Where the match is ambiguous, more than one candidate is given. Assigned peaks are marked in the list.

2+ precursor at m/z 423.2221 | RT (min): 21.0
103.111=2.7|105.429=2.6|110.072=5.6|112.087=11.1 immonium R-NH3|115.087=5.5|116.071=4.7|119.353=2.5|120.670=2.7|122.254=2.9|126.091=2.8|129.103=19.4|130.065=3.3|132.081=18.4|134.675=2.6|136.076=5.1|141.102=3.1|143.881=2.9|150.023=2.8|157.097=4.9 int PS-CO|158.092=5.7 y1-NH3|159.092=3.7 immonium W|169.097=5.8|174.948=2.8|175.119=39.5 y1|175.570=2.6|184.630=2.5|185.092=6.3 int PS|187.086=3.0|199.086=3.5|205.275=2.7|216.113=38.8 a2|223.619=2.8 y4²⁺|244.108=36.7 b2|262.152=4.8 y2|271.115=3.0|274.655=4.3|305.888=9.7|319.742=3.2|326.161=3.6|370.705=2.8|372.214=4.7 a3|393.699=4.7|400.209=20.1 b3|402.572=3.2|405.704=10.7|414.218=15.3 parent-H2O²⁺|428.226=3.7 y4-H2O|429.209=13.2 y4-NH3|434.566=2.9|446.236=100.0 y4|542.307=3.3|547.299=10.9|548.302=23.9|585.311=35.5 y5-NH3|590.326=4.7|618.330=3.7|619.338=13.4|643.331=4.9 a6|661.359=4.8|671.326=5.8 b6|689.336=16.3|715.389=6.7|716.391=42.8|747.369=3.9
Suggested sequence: GWRPSSR, 75%
Observed mass: 844.430 Da

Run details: The sample was obtained from Homo sapiens. Sample details: material: cerebrospinal fluid. The protease here was trypsin. The instrument in this experiment was Q Exactive HF.